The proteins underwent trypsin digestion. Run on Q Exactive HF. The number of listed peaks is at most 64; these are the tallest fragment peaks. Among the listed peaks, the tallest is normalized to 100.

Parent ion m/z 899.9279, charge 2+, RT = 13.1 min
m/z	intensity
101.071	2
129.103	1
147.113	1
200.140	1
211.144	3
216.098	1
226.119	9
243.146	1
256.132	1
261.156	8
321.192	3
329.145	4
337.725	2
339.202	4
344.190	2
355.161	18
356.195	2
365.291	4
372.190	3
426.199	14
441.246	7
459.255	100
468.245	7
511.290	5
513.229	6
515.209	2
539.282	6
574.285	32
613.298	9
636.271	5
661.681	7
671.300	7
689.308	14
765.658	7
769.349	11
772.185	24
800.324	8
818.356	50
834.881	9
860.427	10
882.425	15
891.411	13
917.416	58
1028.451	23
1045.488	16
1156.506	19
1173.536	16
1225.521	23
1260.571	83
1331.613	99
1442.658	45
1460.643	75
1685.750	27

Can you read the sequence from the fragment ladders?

Precursor m/z 899.9279, charge 2+, neutral mass 1797.841 Da.

y ladder (C-terminus first), start = water + proton (19.018):
y1 147.113: +128.095 = K
y? 261.156: +114.043 = possibly N, or G + G
y? 459.255: +198.099 = a gap consistent with P + T
y? 574.285: +115.030 = D
y? 689.308: +115.023 = D
y? 818.356: +129.048 = E
y? 917.416: +99.060 = V
y? 1045.488: +128.072 = Q
y? 1173.536: +128.048 = Q
y? 1260.571: +87.035 = S
y? 1331.613: +71.042 = A
y? 1460.643: +129.030 = E
y? 1685.750: +225.107 = a gap consistent with P + Q
From the end of the y ladder to the whole peptide (MH+): 113.10 = L/I

In the b series, reading runs from the N-terminus and begins at a proton (1.007):
b2 211.144: +210.137 = a gap consistent with L/I + P
b3 339.202: +128.058 = Q
b4 468.245: +129.043 = E
b5 539.282: +71.037 = A
b? 882.425: +343.143 = residues not identified by this step

Joining the ladders at b 211.144 and y 1685.750: 97.04 = P

Result: LPQEASQQVEDD{198.099}{114.043}K, incomplete where a mass is shown. Each L may be isoleucine.

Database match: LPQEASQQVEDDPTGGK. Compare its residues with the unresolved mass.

PT accounts for the 198.099 gap (calc. 198.100).
GG accounts for the 114.043 gap (calc. 114.043).
Total: 1797.838 Da calculated, 1797.841 Da from the precursor.

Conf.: 99%
Matched peaks: immonium Q = 101.071, y1-H2O = 129.103, y1 = 147.113, b2 = 211.144, int. SQ = 216.098, int. PQ = 226.119, y3-H2O = 243.146, y3 = 261.156, b3-H2O = 321.192, int. QEA = 329.145, b3 = 339.202, y4-H2O = 344.190, int. PQE = 355.161, int. QQV = 356.195, int. PQEA = 426.199, y5-H2O = 441.246, y5 = 459.255, b4 = 468.245, a5 = 511.290, int. PQEAS = 513.229, b5 = 539.282, y6 = 574.285, y7-H2O = 671.300, y7 = 689.308, y8 = 818.356, y16-NH3²⁺ = 834.881, b8 = 882.425, p-NH3²⁺ = 891.411, y9 = 917.416, y10-NH3 = 1028.451, y10 = 1045.488, y11-NH3 = 1156.506, y11 = 1173.536, y12 = 1260.571, y13 = 1331.613, y14 = 1460.643, y16 = 1685.750